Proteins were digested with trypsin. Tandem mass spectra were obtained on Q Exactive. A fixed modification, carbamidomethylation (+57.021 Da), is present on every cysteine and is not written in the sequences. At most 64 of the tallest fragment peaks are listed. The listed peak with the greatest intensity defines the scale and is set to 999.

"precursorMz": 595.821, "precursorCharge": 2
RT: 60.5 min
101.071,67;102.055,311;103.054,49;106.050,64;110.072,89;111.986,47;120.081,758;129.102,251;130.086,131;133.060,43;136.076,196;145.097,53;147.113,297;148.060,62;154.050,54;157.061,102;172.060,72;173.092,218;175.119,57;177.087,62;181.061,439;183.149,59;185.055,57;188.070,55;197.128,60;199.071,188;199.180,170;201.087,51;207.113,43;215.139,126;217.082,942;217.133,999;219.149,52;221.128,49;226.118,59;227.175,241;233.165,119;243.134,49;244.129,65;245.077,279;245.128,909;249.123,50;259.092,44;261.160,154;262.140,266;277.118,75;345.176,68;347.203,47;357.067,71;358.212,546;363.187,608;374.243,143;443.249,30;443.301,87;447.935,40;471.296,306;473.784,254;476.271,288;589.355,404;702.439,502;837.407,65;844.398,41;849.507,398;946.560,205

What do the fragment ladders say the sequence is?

The precursor, m/z 595.821 with charge state 2+, has neutral mass 1189.627 Da.

y ions, from the C-terminus, starting at water plus a proton (19.018):
y1 147.113: +128.095 = K
y2 262.140: +115.027 = D
y3 363.187: +101.047 = T
y4 476.271: +113.084 = L/I
y5 589.355: +113.084 = L/I
y6 702.439: +113.084 = L/I
y7 849.507: +147.068 = F
y8 946.560: +97.053 = P
What remains between the final y ion and the whole peptide (MH+)? 244.07 = a gap, perhaps D + E, or M(+15.99) + P

These steps get as far as [244.07]PFLLLTDK, leaving the gaps open. Each L may be isoleucine.

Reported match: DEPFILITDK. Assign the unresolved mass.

244.07 = DE (calculated 244.070)
The whole peptide comes to 1189.623 Da, against 1189.627 measured.

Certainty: high
Marked peaks:
ion	m/z
int(PF-CO)	217.133
a2	217.082
int(PF)	245.128
Imm-F	120.081
y3	363.187
int(PFI)	358.212
y6	702.439
y5	589.355
y7	849.507
Imm-E	102.055
int(PFIL)	471.296
y1	147.113
y4	476.271
b2	245.077
y2	262.140
y8(2+)	473.784
y1-H2O	129.102
int(IL)	227.175
y8	946.560
int(IL-CO)	199.180
int(FI)	261.160
int(FIL)	374.243
y1-NH3	130.086
int(IT)	215.139
int(FI-CO)	233.165
y3-H2O	345.176
y2-H2O	244.129
int(IT-H2O)	197.128
int(LITD)	443.249